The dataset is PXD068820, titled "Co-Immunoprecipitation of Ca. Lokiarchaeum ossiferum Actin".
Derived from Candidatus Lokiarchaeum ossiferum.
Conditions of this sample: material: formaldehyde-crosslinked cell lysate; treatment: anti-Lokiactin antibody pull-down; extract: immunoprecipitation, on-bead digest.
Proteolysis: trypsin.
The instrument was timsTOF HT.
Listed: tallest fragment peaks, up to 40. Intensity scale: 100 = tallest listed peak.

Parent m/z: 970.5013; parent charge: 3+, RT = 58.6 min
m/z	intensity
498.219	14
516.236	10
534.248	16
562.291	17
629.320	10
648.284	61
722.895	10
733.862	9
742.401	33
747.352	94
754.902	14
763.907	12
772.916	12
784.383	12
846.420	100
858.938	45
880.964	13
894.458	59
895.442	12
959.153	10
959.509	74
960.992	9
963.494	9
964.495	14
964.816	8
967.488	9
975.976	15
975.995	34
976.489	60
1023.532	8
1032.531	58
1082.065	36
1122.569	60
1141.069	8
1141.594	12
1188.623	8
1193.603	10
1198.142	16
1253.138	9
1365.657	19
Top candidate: EGSLELIDKPIFTTGDAYLVVNEEEK 99%
Modifications: none; Calculated monoisotopic mass: 2908.4594 Da; Bond coverage: 14 of 25; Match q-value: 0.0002; Source protein: Gelsolin-like domain-containing protein (NEF87_004102, A0ABY6HY72); Position in protein: 10-35; Precursor neutral mass: 2908.482 Da
Identified fragments: 498.219 [b5-18], 516.236 [b5], 534.248 [y4], 629.320 [b6], 648.284 [y5], 733.862 [y13^2+], 742.401 [b7], 747.352 [y6], 763.907 [b14-18^2+], 772.916 [b14^2+], 784.383 [y14^2+], 846.420 [y7], 858.938 [b16^2+], 894.458 [b17^2+], 959.509 [y8], 964.495 [prec-18^3+], 964.816 [prec-17^3+], 967.488 [b18-17^2+], 975.995 [b18^2+], 976.489 [b18^2+ isotope], 1023.532 [b19-18^2+], 1032.531 [b19^2+], 1082.065 [b20^2+], 1122.569 [y9], 1141.069 [y20^2+], 1188.623 [b22^2+], 1193.603 [y10], 1253.138 [b23^2+], 1365.657 [y12]